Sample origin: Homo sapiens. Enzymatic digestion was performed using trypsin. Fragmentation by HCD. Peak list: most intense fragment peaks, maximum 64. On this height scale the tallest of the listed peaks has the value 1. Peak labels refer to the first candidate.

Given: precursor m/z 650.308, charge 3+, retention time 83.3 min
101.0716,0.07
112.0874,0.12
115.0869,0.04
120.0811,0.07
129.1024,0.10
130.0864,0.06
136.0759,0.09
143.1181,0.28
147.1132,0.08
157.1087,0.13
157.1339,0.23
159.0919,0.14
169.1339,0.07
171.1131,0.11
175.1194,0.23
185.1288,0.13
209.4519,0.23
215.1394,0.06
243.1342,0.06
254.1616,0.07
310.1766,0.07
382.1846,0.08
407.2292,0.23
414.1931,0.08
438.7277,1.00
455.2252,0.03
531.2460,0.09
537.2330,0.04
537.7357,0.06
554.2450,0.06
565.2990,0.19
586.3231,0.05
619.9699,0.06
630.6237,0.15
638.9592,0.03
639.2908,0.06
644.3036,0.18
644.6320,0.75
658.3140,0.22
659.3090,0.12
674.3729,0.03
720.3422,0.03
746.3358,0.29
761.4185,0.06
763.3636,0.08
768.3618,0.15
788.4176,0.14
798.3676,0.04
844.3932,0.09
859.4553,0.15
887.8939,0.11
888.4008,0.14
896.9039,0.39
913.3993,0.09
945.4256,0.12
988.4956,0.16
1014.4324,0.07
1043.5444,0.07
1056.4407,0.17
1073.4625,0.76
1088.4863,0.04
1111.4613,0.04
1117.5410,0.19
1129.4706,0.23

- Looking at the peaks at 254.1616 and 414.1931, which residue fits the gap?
  The observed gap, 160.0315, agrees with the residue mass of cysteine (C) with carbamidomethylation, 160.0306.

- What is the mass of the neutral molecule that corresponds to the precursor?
  Applying (m/z − 1.00728) × 3 yields 1947.902 Da.

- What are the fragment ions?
  y1 +R 175.1194; y6 763.3636; y6^2 382.1846; y7^2 +I 438.7277; y12^2 768.3618; y14^2 +PC[Carbamidomethyl] 896.9039; b2 +RP 254.1616; b3 +C[Carbamidomethyl] 414.1931; b5 +PF 658.3140; b6 +W 844.3932; b8 +ND 1073.4625; b8^2 537.2330; b14^2 887.8939; y1-H2O 157.1087; y4-NH3 531.2460; y5-NH3 659.3090; y6-NH3 746.3358; y9-NH3 1088.4863; b8-NH3 1056.4407; precursor-H2O^3 644.3036; precursor-NH3^3 644.6320; imm(Q) 101.0716; imm(R-NH3) 112.0874; imm(F) 120.0811; imm(W) 159.0919; b14^2 13C 888.4008

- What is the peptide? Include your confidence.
  RPC[Carbamidomethyl]PFWNDISQC[Carbamidomethyl]GRR
Estimated confidence: secure, 99%

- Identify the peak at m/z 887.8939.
  The m/z 887.8939 peak is b14^2, meaning the first 14 residues (RPCPFWNDISQCGR), charge 2+.

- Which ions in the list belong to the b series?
  b2, b3, b5, b6, b8 and b14.

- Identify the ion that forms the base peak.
  For m/z 438.7277, the assignment is y7^2: the last 7 residues (ISQCGRR), charge 2+.

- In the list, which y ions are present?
  y1, y6, y7, y12 and y14.